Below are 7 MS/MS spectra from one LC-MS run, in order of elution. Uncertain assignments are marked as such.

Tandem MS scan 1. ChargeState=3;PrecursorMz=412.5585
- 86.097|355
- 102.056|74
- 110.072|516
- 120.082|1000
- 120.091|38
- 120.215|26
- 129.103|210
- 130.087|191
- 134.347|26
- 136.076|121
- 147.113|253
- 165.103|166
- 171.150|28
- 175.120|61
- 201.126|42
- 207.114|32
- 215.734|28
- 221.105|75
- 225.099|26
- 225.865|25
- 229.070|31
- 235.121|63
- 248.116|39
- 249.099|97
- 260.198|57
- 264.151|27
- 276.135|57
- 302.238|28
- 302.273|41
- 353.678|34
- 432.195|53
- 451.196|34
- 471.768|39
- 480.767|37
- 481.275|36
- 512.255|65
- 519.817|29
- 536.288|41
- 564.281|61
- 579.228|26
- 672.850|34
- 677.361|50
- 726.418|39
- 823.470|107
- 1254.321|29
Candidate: FQHPSHELLK (0.90)
Molecular formula: C57H86N16O15 | Calculated monoisotopic mass: 1234.6459 Da | Error: +6.3 ppm
Fragment assignments:
120.082	imm. F
110.072	imm. H
86.097	imm. L/I
147.113	y(1)
129.103	y(1)-H2O
130.087	y(1)-NH3
823.470	y(7)
102.056	imm. E
235.121	int(HP)
564.281	int(PSHEL)
276.135	b(2)
260.198	y(2)
432.195	b(7) 2+
677.361	int(PSHELL)
536.288	y(9)-NH3 2+
726.418	y(6)
471.768	y(8)-H2O 2+
480.767	y(8) 2+
451.196	int(PSHE)
225.099	int(SH)

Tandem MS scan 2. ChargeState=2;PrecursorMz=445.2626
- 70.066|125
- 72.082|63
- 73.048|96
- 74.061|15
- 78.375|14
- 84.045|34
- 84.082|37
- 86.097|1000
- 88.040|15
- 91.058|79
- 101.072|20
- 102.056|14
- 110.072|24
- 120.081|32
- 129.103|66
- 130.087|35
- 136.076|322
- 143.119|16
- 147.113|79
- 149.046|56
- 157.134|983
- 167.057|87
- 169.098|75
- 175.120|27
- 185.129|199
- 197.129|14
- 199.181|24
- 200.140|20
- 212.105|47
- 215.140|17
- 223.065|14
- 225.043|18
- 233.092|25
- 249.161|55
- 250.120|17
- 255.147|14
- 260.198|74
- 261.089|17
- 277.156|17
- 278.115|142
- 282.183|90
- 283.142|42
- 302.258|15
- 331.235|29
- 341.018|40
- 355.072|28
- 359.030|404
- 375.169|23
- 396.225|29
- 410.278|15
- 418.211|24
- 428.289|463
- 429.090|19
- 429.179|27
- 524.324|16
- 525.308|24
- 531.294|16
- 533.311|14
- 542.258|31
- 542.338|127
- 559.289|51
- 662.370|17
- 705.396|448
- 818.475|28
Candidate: ANYIPALK (0.65)
Fragment assignments:
86.097	imm. L/I
428.289	y(4)
136.076	imm. Y
70.066	imm. P
282.183	int(IPA)
147.113	y(1)
260.198	y(2)
129.103	y(1)-H2O
559.289	b(5)
84.082	imm. K-NH3
130.087	y(1)-NH3
542.258	b(5)-NH3
331.235	y(3)
818.475	y(7)
531.294	a(5)
410.278	y(4)-H2O

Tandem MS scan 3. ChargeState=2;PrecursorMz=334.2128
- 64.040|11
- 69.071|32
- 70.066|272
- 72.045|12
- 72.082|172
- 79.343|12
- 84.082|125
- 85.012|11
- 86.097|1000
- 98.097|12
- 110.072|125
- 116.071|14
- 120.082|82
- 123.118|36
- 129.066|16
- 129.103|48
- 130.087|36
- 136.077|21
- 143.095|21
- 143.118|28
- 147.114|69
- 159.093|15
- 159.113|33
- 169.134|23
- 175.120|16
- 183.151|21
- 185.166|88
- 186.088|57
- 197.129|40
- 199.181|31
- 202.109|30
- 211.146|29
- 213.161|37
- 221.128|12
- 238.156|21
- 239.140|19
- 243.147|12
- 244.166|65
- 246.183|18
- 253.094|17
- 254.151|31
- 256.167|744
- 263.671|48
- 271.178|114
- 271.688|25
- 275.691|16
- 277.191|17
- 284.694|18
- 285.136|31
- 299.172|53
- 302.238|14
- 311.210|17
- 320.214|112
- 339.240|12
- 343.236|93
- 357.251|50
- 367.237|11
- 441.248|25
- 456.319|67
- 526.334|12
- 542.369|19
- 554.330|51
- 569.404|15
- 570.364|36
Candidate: no confident match

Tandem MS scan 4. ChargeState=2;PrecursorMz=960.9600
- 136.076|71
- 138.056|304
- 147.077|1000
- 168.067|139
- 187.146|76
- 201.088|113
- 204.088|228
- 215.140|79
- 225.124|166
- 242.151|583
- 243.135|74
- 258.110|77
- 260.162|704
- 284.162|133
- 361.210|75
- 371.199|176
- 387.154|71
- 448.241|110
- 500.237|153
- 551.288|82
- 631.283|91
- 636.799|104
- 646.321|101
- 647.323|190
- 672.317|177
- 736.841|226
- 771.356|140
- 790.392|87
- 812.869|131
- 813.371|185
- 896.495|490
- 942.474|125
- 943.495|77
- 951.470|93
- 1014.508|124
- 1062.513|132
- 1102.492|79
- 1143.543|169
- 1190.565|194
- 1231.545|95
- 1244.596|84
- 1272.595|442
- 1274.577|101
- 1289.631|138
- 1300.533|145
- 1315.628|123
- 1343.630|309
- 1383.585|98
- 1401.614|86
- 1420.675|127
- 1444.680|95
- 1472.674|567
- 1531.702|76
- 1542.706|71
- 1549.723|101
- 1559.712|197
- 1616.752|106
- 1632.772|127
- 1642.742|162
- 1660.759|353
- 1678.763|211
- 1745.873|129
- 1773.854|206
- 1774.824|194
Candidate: not identified

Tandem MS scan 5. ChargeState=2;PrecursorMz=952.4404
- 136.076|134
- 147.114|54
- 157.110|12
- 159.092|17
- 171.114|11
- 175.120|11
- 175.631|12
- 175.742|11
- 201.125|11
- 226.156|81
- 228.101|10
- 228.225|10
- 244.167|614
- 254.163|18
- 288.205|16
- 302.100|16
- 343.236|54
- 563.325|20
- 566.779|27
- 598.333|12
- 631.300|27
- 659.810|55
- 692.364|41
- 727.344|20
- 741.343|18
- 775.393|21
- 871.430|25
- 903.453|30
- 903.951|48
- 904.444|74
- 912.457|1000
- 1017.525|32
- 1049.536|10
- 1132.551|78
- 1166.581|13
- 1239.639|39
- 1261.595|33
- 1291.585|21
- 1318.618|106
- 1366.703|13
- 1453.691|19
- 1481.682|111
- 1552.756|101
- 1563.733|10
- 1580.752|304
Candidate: EGIDPTPYYWYTDQR (0.25) or SQEKIETSSNHSQESGR (0.05)
Different peptides fit this precursor.
Fragment assignments (first sequence):
136.076	imm. Y
1291.585	y(9)
159.092	imm. W
157.110	y(1)-H2O
175.120	y(1)

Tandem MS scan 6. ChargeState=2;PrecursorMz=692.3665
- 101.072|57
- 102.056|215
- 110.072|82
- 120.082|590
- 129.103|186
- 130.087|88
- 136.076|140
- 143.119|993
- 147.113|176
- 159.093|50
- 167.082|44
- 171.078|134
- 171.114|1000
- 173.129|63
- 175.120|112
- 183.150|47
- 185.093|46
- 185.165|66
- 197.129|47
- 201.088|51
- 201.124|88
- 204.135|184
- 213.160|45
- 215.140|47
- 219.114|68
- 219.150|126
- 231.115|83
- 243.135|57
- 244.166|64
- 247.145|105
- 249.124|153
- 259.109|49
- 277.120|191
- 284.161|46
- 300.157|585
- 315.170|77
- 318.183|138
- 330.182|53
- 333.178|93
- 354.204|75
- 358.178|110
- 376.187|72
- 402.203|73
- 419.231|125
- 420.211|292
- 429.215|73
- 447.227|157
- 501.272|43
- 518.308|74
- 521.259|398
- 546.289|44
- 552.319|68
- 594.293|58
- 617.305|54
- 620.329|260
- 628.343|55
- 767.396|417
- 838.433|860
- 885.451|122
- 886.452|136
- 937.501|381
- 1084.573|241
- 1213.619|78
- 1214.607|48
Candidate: none found

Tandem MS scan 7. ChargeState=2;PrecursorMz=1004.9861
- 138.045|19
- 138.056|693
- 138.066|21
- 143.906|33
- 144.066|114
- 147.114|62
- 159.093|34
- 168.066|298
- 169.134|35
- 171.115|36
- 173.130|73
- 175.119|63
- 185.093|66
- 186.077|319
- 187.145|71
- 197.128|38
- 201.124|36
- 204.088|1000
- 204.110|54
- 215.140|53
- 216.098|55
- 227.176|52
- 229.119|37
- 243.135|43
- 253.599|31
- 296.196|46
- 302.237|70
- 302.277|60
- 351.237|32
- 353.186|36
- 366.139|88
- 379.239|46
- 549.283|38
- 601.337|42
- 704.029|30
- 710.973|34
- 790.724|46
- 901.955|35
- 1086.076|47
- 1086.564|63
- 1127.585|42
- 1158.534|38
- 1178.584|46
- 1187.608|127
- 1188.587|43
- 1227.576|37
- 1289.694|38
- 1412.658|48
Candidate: no confident match

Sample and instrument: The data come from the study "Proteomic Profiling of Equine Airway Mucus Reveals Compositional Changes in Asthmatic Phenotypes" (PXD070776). The origin of the sample is Equus caballus. Sample details: material: airway mucus from bronchoalveolar lavage fluid; extract: Alcian Blue precipitated mucus pellet, FASP tryptic digest. Digestion was done with trypsin. Measured on Q Exactive HF (HCD).